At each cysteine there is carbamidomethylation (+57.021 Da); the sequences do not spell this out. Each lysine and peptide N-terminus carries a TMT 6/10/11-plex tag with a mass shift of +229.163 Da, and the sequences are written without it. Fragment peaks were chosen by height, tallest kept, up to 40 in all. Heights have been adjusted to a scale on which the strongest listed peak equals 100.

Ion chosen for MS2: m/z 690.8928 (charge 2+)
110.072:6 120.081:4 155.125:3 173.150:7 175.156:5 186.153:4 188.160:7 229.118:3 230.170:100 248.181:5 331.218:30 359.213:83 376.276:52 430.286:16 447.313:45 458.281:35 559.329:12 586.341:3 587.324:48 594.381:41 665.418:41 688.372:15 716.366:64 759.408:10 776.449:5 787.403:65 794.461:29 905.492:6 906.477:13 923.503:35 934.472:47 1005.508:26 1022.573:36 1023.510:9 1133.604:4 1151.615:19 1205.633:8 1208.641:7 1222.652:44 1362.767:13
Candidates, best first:
1. EVEEAFAK (prob. 99%)
Chemical formula: C57[13C]8H103N11[15N]2O19
Monoisotopic mass: 1379.7702 Da
Cleavages seen: 7 of 7
From protein: Adenylosuccinate lyase (purB, Q99SX9)
Location: 250-257
Species: Staphylococcus aureus
Neutral mass: 1379.771 Da
Residues the ladder does not order: none
Assignments: 120.081: F immonium, 229.118: internal VE, 230.170: cleaved tag, 331.218: a1, 359.213: b1, 376.276: y1, 430.286: a2, 447.313: y2, 458.281: b2, 559.329: a3, 587.324: b3, 594.381: y3, 665.418: y4, 688.372: a4, 716.366: b4, 759.408: a5, 776.449: y5-H2O, 787.403: b5, 794.461: y5, 905.492: y6-H2O, 906.477: y6-NH3, 923.503: y6, 934.472: b6, 1005.508: b7, 1022.573: y7

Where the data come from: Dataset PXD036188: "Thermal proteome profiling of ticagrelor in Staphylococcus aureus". This sample is of Staphylococcus aureus origin. Sample details: tmt mix: ticagrelor doses and temperatures (2D thermal proteome profiling). Peptides were generated by digestion with trypsin. Measured on Q Exactive.